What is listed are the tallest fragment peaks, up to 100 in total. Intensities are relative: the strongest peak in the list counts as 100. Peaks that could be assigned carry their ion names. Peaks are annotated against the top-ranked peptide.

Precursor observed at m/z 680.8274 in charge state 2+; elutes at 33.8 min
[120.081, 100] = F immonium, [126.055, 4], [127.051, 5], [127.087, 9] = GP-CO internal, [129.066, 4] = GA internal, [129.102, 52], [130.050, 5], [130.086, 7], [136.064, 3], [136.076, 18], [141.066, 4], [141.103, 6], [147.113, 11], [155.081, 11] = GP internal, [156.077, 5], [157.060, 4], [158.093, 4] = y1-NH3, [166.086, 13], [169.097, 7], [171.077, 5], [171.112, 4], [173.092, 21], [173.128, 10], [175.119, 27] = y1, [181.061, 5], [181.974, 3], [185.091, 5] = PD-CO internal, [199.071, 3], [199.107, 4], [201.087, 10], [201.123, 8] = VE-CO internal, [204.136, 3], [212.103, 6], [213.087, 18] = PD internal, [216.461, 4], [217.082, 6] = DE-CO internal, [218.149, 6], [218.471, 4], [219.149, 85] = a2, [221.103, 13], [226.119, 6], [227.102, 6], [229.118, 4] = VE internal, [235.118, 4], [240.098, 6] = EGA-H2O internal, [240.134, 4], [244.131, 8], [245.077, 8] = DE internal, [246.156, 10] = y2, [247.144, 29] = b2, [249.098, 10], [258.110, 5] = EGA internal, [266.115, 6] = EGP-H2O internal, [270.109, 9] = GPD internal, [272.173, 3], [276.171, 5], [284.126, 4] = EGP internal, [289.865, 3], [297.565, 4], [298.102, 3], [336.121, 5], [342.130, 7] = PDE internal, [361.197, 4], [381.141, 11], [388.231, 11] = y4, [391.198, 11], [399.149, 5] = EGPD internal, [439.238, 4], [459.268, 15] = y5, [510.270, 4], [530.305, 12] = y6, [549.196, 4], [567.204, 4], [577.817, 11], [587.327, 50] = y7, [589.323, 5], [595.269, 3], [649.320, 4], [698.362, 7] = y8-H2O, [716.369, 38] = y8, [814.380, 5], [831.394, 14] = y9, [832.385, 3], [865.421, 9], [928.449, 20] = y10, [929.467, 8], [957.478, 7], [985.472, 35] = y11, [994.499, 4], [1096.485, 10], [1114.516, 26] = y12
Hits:
- FVEGPDEGAAAAAR [99%]
Calculated mass: 1359.6419 Da
Mass error: -1.2 ppm
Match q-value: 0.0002
Measured neutral mass: 1359.640 Da

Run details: The sample: material: conidial surface peptides (trypsin shaving); medium: potato dextrose agar. Digested with trypsin. Instrument = Q Exactive HF.